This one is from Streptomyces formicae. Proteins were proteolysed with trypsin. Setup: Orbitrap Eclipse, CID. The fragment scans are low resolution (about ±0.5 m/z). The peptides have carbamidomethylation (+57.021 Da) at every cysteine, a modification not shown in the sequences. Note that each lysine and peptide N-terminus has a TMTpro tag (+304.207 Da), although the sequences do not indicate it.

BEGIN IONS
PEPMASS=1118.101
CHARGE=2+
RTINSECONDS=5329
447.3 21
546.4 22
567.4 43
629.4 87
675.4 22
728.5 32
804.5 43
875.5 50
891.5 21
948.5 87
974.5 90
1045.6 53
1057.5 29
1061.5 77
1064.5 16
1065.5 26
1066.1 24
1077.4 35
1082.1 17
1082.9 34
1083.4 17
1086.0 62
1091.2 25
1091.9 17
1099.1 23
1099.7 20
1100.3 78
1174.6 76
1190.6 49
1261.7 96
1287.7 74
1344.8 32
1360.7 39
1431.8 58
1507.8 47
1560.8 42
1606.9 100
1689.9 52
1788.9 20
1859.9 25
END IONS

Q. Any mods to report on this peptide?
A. None.

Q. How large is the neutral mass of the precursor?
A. The expression (m/z − 1.00728) × 2 evaluates to 2234.187 Da.

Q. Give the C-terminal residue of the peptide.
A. R = arginine.

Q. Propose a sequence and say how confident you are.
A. AAVEEAVAELGYVPNTAAR
How sure: 99%

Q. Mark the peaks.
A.
447.3,b2
546.4,b3
629.4,y6
675.4,b4
728.5,y7
804.5,b5
875.5,b6
891.5,y8
948.5,y9
974.5,b7
1045.6,b8
1061.5,y10
1174.6,b9
1190.6,y11
1261.7,y12
1287.7,b10
1344.8,b11
1360.7,y13
1431.8,y14
1507.8,b12
1560.8,y15
1606.9,b13
1689.9,y16
1788.9,y17
1859.9,y18